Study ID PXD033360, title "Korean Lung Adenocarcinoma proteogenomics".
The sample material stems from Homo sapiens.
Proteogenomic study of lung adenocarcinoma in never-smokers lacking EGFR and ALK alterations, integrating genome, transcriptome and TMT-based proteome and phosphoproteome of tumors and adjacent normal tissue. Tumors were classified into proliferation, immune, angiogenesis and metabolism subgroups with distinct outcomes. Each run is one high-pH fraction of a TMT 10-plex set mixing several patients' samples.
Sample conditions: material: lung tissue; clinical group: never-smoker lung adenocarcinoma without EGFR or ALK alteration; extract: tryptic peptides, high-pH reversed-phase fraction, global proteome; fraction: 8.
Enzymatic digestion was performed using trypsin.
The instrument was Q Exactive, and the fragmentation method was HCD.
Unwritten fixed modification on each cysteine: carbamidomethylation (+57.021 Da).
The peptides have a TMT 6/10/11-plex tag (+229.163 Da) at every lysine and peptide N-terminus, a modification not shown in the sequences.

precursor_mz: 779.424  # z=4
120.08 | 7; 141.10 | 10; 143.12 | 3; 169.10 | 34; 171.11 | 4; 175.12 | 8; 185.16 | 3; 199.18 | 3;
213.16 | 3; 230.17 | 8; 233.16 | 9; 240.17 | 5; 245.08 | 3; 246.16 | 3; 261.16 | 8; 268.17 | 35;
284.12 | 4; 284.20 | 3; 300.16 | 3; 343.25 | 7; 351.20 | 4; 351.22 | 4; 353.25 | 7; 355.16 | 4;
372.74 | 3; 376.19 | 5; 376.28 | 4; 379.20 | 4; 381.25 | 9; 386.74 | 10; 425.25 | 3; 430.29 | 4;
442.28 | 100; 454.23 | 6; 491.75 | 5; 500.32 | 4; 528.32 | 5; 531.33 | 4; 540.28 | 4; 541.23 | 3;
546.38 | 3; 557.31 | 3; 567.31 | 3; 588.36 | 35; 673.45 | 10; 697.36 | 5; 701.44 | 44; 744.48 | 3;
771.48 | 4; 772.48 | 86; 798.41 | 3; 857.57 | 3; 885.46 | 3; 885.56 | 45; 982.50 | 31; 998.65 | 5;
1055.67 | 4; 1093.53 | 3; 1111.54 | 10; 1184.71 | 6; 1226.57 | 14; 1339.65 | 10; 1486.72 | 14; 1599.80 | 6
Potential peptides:
1. LSTGIALIGEPAVIFLDEPSTGM(ox)DPVAR, 0.90
PTMs: oxidation on M23
Bond coverage: 14 of 27
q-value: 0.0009
Protein's organism: Homo sapiens
Neutral mass: 3113.667 Da
Order not fixed by the main ion series: P11-M23, P25-V26
Marked peaks:
imm F: 120.08
PA-28 internal: 141.10
GI-28 internal: 143.12
PA internal: 169.10
GI internal: 171.11
y1: 175.12
VI-28 internal: 185.16
VI internal: 213.16
intact tag: 230.17
IF-28 internal: 233.16
DE internal: 245.08
y2: 246.16
IF internal: 261.16
PAV internal: 268.17
GEP internal: 284.12
LIG internal: 284.20
IGE internal: 300.16
b1: 343.25
GEPA internal: 355.16
FLD internal: 376.19
PAVI internal: 381.25
y4-17: 425.25
b2: 430.29
y4: 442.28
PAVIF internal: 528.32
b3: 531.33
y5-17: 540.28
y5: 557.31
b4: 588.36
a5: 673.45
y7-64: 697.36
b5: 701.44
a6: 744.48
b6: 772.48
y8-64: 798.41
a7: 857.57
b7: 885.56
y10-64: 982.50
b8: 998.65
b9: 1055.67
y11-64: 1111.54
b10: 1184.71
y12-64: 1226.57
y13-64: 1339.65
y14-64: 1486.72
y15-64: 1599.80